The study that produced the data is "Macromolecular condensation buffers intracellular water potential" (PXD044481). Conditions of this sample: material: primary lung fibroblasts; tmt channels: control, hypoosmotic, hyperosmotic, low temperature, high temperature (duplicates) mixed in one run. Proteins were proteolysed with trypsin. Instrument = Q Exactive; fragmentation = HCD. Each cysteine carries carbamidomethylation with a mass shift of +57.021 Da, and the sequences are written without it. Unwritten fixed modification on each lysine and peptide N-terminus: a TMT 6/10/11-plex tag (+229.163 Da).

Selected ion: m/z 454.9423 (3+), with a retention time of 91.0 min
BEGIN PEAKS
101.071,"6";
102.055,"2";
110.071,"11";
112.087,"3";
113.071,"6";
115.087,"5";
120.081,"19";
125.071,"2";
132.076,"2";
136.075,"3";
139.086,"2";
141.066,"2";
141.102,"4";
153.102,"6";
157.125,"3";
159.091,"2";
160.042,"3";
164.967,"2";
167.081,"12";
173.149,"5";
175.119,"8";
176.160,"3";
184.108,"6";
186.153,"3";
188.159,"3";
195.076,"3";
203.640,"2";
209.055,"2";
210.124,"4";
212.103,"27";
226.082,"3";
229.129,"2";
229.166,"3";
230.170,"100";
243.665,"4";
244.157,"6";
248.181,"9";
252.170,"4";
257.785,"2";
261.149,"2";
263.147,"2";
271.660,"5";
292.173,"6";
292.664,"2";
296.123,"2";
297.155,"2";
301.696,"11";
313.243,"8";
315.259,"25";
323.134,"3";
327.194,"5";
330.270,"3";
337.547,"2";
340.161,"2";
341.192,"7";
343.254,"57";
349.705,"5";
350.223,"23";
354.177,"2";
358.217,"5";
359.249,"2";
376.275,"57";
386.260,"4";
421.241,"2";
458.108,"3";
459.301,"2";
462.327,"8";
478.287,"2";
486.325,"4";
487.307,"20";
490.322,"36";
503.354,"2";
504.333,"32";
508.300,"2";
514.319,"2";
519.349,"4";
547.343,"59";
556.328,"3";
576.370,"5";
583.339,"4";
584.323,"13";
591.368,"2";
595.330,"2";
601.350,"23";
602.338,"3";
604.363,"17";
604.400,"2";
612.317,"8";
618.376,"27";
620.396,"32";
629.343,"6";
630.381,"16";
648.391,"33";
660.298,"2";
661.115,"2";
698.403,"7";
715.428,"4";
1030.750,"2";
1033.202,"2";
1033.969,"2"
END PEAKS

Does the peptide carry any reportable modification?
No, none to report.

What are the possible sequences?
LFGTPNQK, probability 0.99

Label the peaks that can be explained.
[(230.170, "whole tag"), (547.343, "b3"), (376.275, "y1"), (343.254, "b1"), (490.322, "b2"), (648.391, "b4"), (504.333, "y2"), (620.396, "a4"), (212.103, "PN internal"), (618.376, "y3"), (315.259, "a1"), (601.350, "y3-NH3"), (487.307, "y2-NH3"), (120.081, "Imm-F"), (630.381, "b4-H2O"), (462.327, "a2"), (698.403, "y4-NH3"), (101.071, "Imm-Q"), (184.108, "PN-CO internal"), (244.157, "y2-NH3(2+)"), (349.705, "y4-NH3(2+)"), (358.217, "y4(2+)"), (519.349, "a3"), (715.428, "y4"), (486.325, "y2-H2O"), (340.161, "PNQ internal"), (359.249, "y1-NH3")]

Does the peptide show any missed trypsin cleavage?
There are none.

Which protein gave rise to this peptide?
Epidermal growth factor receptor (Egfr, Q01279), residues 480 to 487.

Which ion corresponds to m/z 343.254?
The identity of the m/z 343.254 peak is b1: the first residue (L), charge 1+.